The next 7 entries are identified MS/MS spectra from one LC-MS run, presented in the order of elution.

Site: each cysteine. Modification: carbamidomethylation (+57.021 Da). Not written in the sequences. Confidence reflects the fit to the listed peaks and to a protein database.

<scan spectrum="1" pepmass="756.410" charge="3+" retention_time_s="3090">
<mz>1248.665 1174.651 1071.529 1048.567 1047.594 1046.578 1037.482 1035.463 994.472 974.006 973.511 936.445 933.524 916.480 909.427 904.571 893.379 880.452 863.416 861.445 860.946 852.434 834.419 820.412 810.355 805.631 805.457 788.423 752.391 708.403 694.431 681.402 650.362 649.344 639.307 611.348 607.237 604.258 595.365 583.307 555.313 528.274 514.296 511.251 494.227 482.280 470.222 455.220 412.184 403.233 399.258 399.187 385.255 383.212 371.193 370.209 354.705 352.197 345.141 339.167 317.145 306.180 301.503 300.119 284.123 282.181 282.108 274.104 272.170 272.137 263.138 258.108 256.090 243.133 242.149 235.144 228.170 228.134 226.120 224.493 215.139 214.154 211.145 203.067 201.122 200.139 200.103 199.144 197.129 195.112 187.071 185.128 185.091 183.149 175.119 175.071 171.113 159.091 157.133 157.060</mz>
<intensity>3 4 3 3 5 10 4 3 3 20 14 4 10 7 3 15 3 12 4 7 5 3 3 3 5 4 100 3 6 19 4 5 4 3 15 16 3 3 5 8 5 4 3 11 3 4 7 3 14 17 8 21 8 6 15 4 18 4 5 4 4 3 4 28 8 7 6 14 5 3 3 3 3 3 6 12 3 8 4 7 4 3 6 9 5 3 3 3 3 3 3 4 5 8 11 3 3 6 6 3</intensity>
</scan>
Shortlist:
#1 ALPSDVPGEQVQLQPPPELPR (prob. 99%)
Bond coverage: 13 of 20
Order not shown by the fragments: A1-L2, S4-V6, P7-Q10, Q12-L13
Peak assignments:
* 157.133 = a2
* 175.119 = y1
* 185.128 = b2
* 272.170 = y2
* 282.108 = internal PSD-H2O
* 282.181 = b3
* 284.123 = internal PGE
* 300.119 = internal PSD
* 306.180 = y5++
* 354.705 = y6++
* 370.209 = internal QLQ
* 385.255 = y3
* 399.187 = internal PSDV
* 403.233 = y7++
* 412.184 = internal PGEQ
* 511.251 = internal PGEQV
* 514.296 = y4
* 555.313 = a6
* 583.307 = b6
* 611.348 = y5
* 639.307 = internal PGEQVQ
* 708.403 = y6
* 788.423 = y7-NH3
* 805.457 = y7
* 916.480 = y8-NH3
* 933.524 = y8
* 994.472 = b10
* 1174.651 = y10

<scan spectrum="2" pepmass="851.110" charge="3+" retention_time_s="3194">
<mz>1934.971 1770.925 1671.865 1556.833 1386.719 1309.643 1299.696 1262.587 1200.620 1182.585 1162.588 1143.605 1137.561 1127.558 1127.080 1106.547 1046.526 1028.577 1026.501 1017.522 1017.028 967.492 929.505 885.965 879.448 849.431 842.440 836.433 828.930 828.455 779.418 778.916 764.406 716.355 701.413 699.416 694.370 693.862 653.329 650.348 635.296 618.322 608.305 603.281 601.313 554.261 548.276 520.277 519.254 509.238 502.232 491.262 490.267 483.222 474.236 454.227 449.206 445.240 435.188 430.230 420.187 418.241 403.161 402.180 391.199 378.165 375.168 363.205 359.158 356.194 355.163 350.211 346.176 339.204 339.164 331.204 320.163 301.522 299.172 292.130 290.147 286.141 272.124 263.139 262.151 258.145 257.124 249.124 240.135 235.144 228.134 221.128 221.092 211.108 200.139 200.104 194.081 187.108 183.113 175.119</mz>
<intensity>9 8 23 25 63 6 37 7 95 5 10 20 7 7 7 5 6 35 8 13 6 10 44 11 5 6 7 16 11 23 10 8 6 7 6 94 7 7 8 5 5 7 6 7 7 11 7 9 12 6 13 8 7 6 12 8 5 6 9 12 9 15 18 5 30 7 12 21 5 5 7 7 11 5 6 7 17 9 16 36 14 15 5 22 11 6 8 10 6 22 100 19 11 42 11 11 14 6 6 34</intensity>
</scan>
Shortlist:
#1 VQAGYVYVDGLSVGDVTEPALKDR (prob. 99%)
Bond coverage: 19 of 23
Protein: Ribonuclease J (rnj, A0ABY6IG02)
Protein's organism: Streptomyces peucetius
Order not shown by the fragments: V1-Q2, G10-L11, P19-L21
Peak assignments:
* 175.119 = y1
* 187.108 = internal SV
* 200.104 = internal QA
* 200.139 = a2
* 211.108 = b2-NH3
* 221.092 = internal GY
* 228.134 = b2
* 235.144 = internal YV-CO
* 240.135 = internal GLS-H2O
* 257.124 = internal QAG
* 258.145 = internal GLS
* 263.139 = internal YV
* 272.124 = internal VDG
* 286.141 = internal DGL
* 290.147 = y2
* 292.130 = internal AGY
* 299.172 = b3
* 320.163 = internal GYV
* 339.164 = b4-NH3
* 350.211 = y6++
* 356.194 = b4
* 359.158 = internal SVGD
* 378.165 = internal YVD
* 391.199 = internal AGYV
* 418.241 = y3
* 420.187 = internal QAGY
* 435.188 = internal YVDG
* 483.222 = internal GYVY
* 491.262 = a5
* 502.232 = b5-NH3
* 519.254 = b5
* 618.322 = b6
* 650.348 = y12++
* 693.862 = y13++
* 699.416 = y6
* 778.916 = y15++
* 779.418 = y15++ 13C
* 828.455 = y7
* 836.433 = y16++
* 885.965 = y17++
* 929.505 = y8
* 967.492 = y18++
* 1017.028 = y19++
* 1017.522 = y19++ 13C
* 1028.577 = y9
* 1127.080 = y21++
* 1143.605 = y10
* 1162.588 = y22++
* 1200.620 = y11
* 1299.696 = y12
* 1386.719 = y13
* 1556.833 = y15
* 1671.865 = y16
* 1770.925 = y17

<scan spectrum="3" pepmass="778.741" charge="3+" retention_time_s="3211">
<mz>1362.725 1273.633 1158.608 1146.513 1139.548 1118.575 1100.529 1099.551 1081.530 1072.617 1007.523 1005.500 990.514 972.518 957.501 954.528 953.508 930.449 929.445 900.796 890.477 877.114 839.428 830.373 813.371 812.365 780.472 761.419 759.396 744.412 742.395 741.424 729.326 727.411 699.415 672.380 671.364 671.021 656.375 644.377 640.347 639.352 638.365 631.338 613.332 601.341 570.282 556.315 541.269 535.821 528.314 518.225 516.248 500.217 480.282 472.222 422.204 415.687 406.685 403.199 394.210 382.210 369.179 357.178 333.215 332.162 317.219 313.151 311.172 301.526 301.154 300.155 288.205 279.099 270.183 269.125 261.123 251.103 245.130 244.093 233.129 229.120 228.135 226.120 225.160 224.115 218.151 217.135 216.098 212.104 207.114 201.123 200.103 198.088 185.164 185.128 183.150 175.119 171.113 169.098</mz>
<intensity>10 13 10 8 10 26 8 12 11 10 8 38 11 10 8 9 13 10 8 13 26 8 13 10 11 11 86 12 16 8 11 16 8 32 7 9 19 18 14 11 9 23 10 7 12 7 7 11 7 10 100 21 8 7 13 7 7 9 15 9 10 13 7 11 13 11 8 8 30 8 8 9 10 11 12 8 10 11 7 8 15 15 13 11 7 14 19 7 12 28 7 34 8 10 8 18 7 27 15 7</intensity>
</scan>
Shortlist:
#1 LGVPYAADAGTTVIDYAQPNVAK (prob. 99%)
Bond coverage: 11 of 22
Order not shown by the fragments: L1-G2, P4-A6, D8-I14, P19-N20, A22-K23
Peak assignments:
* 171.113 = b2
* 201.123 = y2-NH3
* 218.151 = y2
* 244.093 = internal DAG
* 270.183 = b3
* 311.172 = internal PNV
* 317.219 = y3
* 332.162 = internal PYA
* 382.210 = internal PNVA
* 403.199 = internal PYAA
* 518.225 = internal PYAAD
* 528.314 = y5
* 601.341 = b6
* 639.352 = y6-NH3
* 644.377 = a7
* 656.375 = y6
* 672.380 = b7
* 727.411 = y7
* 890.477 = y8
* 1005.500 = y9
* 1099.551 = b12-H2O

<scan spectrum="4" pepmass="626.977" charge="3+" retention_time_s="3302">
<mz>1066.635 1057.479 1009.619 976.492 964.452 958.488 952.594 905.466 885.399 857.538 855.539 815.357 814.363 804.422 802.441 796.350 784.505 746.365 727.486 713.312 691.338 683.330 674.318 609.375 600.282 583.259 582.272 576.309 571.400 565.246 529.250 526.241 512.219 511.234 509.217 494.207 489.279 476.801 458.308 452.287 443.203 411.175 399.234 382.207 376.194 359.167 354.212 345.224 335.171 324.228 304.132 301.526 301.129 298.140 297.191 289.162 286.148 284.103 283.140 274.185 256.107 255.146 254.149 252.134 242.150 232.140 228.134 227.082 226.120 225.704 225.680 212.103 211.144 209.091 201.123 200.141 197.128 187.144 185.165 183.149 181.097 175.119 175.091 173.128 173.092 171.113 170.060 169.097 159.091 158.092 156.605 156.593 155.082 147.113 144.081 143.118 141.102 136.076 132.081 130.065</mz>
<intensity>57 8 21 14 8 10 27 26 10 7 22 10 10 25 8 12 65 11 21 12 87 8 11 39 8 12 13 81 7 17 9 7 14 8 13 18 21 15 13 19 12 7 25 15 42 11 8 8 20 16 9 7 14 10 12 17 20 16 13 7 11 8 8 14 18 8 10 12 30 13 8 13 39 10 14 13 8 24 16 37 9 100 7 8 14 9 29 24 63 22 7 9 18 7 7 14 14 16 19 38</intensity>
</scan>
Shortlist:
#1 QPAMTAMTAATLDSLSGGR (prob. 99%)
Bond coverage: 12 of 18
Protein: LLM class F420-dependent oxidoreductase (OGH68_07025, A0ABY6I5U7)
Protein's organism: Streptomyces peucetius
Order not shown by the fragments: Q1-P2, A3-T5, M7-A10
Peak assignments:
* 158.092 = y1-NH3
* 175.119 = y1
* 209.091 = b2-NH3
* 226.120 = b2
* 232.140 = y2
* 289.162 = y3
* 304.132 = internal AMT
* 359.167 = y4-NH3
* 376.194 = y4
* 489.279 = y5
* 511.234 = b5-H2O
* 512.219 = b5-NH3
* 529.250 = b5
* 576.309 = y6
* 582.272 = b6-H2O
* 583.259 = b6-NH3
* 600.282 = b6
* 674.318 = y7-NH3
* 691.338 = y7
* 713.312 = b7-H2O
* 804.422 = y8
* 814.363 = b8-H2O
* 885.399 = b9-H2O
* 905.466 = y9
* 958.488 = y10-H2O
* 1057.479 = b11-H2O
Probable co-eluting peptide: WGGPAGVGLLAVR [z=2] - y2 274.185, b3 301.129, y3 345.224, y4 458.308, b6 526.241, y7 727.486, y8 784.505, y9 855.539, y10 952.594, y11 1009.619, y12 1066.635

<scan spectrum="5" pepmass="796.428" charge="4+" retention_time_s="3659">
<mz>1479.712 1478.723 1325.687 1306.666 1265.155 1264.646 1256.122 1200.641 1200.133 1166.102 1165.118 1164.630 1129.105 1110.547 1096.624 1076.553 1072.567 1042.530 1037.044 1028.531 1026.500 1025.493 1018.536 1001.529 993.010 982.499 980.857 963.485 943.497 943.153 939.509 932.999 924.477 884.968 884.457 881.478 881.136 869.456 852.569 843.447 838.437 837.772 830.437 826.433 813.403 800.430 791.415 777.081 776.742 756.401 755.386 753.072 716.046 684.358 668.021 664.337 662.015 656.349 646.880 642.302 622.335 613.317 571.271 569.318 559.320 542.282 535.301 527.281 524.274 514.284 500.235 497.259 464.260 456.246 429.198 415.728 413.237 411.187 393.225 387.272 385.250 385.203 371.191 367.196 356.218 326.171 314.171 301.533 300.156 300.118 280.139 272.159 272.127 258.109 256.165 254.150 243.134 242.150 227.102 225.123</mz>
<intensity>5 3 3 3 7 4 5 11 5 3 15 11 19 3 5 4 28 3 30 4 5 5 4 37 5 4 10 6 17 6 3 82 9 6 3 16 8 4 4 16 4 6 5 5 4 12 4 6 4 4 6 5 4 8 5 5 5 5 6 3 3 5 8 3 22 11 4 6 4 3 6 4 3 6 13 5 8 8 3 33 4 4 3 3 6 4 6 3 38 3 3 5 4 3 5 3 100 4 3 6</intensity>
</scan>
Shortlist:
#1 IELGEIEAALAAHPSVAQAAVVPDRDGDIVR (prob. 99%)
Bond coverage: 19 of 30
Order not shown by the fragments: I1-E2, S15-V16, A17-A19, A20-V22, P23-D24, R25-D26, G27-D28, I29-R31
Peak assignments:
* 225.123 = b2-H2O
* 242.150 = internal AAV
* 243.134 = b2
* 256.165 = internal AAL
* 280.139 = internal AAH
* 300.156 = internal ELG
* 314.171 = internal IEA
* 356.218 = b3
* 387.272 = y3
* 393.225 = internal LAAH
* 413.237 = b4
* 415.728 = y7++
* 429.198 = internal ELGE
* 514.284 = a5
* 524.274 = b5-H2O
* 542.282 = b5
* 559.320 = y5
* 622.335 = y18+++
* 656.349 = y12++
* 668.021 = y19+++
* 753.072 = y22+++
* 776.742 = y23+++
* 777.081 = y23+++ 13C
* 791.415 = y15++
* 800.430 = y24+++
* 830.437 = y7
* 843.447 = y25+++
* 881.136 = y26+++
* 881.478 = y26+++ 13C
* 884.457 = y17++
* 924.477 = y18-NH3++
* 932.999 = y18++
* 943.153 = y28+++
* 980.857 = y29+++
* 993.010 = y19-NH3++
* 1001.529 = y19++
* 1025.493 = y9-NH3
* 1026.500 = y9-NH3 13C
* 1028.531 = y20-NH3++
* 1037.044 = y20++
* 1042.530 = y9
* 1072.567 = y21++
* 1129.105 = y22++
* 1164.630 = y23++
* 1200.133 = y24++
* 1200.641 = y24++ 13C
* 1264.646 = y25++
* 1265.155 = y25++ 13C

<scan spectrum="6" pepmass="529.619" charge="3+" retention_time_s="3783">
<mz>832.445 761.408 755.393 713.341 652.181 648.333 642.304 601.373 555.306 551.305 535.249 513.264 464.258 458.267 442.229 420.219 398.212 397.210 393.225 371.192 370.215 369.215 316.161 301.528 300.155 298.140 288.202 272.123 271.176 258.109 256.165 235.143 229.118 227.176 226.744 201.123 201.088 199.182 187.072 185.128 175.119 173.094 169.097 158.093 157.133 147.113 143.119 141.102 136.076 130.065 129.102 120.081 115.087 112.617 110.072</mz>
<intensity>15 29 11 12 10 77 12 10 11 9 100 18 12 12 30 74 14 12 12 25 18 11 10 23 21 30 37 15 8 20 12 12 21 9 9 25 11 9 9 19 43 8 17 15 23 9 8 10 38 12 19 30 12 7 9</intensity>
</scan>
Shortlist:
#1 IDAALAAEALLDSTGR (prob. 99%)
Bond coverage: 10 of 15
Order not shown by the fragments: I1-D2, L5-A6, A7-E8, S13-G15
Peak assignments:
* 157.133 = internal AL-CO
* 158.093 = y1-NH3
* 175.119 = y1
* 185.128 = internal AL
* 187.072 = internal DA
* 201.088 = internal AE
* 201.123 = a2
* 227.176 = internal LL
* 229.118 = b2
* 256.165 = internal AAL
* 258.109 = internal DAA
* 272.123 = internal AAE
* 300.155 = b3
* 316.161 = y3-NH3
* 371.192 = b4
* 420.219 = y4
* 535.249 = y5
* 555.306 = b6
* 648.333 = y6
* 755.393 = b8
* 761.408 = y7
* 832.445 = y8

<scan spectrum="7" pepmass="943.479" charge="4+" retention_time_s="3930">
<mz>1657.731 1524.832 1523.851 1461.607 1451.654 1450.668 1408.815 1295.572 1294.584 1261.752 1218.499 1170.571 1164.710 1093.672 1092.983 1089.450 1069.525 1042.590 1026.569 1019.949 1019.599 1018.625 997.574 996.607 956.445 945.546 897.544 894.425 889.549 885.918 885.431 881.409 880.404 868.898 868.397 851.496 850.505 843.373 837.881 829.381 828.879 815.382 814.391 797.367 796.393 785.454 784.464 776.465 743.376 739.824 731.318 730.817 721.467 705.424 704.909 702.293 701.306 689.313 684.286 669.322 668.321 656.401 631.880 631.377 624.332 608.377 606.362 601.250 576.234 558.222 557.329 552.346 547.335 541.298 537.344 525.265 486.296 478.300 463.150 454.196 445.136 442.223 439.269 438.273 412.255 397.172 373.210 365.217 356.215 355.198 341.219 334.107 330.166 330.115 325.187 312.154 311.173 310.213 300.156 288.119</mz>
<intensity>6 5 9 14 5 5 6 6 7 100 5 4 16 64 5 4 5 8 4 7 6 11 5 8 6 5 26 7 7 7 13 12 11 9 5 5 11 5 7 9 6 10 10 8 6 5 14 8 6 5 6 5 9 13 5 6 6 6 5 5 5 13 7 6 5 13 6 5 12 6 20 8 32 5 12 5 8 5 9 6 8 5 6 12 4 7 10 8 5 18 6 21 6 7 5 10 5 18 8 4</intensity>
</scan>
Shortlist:
#1 QTTTGETLCDEKNPVILESMDFPAPVIQVAIEPK (prob. 90%)
Bond coverage: 15 of 33
Protein: Elongation factor G (fusA, A0ABY6IAE1)
Protein's organism: Streptomyces peucetius
Order not shown by the fragments: Q1-N13, P14-V15, L17-M20, E32-K34
Peak assignments:
* 288.119 = internal TGE
* 310.213 = internal PVI
* 311.173 = internal NPV
* 312.154 = internal LES-H2O
* 330.166 = internal LES
* 334.107 = internal SMD
* 341.219 = internal VIQ
* 355.198 = y3-H2O
* 365.217 = internal PAPV
* 373.210 = y3
* 412.255 = internal IQVA
* 438.273 = internal PVIQ
* 439.269 = internal KNPV
* 463.150 = internal ESMD
* 478.300 = internal PAPVI
* 486.296 = y4
* 537.344 = internal PVIQV
* 547.335 = y10++
* 557.329 = y5
* 601.250 = b6-NH3
* 606.362 = internal PAPVIQ
* 608.377 = internal PVIQVA
* 631.377 = y12++
* 631.880 = y12++ 13C
* 656.401 = y6
* 701.306 = b7-H2O
* 702.293 = b7-NH3
* 704.909 = y13++
* 730.817 = b13-H2O++
* 731.318 = b13-NH3++
* 739.824 = b13++
* 784.464 = y7
* 814.391 = b8-H2O
* 815.382 = b8-NH3
* 828.879 = b15-H2O++
* 829.381 = b15-NH3++
* 837.881 = b15++
* 885.431 = b16-H2O++
* 885.918 = b16-NH3++
* 894.425 = b16++
* 897.544 = y8
* 996.607 = y9
* 1089.450 = b10-H2O
* 1093.672 = y10
* 1164.710 = y11
* 1218.499 = b11-H2O
* 1261.752 = y12
* 1295.572 = b23-NH3++
* 1408.815 = y13
* 1461.607 = b13-NH3
* 1523.851 = y14
* 1657.731 = b15-NH3

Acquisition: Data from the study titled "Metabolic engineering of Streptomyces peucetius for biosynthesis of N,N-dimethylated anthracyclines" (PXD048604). Sample: Streptomyces peucetius subsp. caesius. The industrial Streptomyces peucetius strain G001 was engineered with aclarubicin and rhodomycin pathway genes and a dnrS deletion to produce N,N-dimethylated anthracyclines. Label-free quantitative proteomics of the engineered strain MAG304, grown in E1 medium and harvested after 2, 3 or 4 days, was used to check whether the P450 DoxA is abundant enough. Proteins were digested with trypsin. The fragmentation method was HCD, and the measurements were made on Q Exactive HF.